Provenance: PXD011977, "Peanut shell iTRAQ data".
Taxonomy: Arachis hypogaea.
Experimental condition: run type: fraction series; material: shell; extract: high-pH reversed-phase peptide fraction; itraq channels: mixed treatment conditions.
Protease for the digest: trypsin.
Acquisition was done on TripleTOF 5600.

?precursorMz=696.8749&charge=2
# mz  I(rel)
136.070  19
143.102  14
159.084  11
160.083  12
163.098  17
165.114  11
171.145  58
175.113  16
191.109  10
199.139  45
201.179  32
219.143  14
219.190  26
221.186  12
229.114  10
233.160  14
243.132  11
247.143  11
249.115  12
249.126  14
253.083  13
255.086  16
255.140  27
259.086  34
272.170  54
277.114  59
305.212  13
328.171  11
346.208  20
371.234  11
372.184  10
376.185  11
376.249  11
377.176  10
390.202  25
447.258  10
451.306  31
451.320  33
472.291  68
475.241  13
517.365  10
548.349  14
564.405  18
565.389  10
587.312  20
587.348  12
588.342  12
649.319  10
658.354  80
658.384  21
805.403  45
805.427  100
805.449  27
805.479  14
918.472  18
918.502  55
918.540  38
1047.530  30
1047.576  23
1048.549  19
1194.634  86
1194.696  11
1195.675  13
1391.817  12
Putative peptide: VVFELFADTVPR
Match confidence: secure, 99%
Molecular formula: C66H101N15O18; Calculated mass: 1391.7449 Da; Mass error: -6.9 ppm; Bonds covered: 9 of 11; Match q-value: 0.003; Residues the ladder does not order: P11-R12
Peaks accounted for: 272.170 y2; 371.234 y3; 472.291 y4; 587.312 y5; 658.354 y6; 805.427 y7; 918.502 y8; 1047.530 y9; 1194.634 y10; 346.208 b3; 588.342 b5; 255.140 y2-17; 376.185 int. VFE; 390.202 int. FEL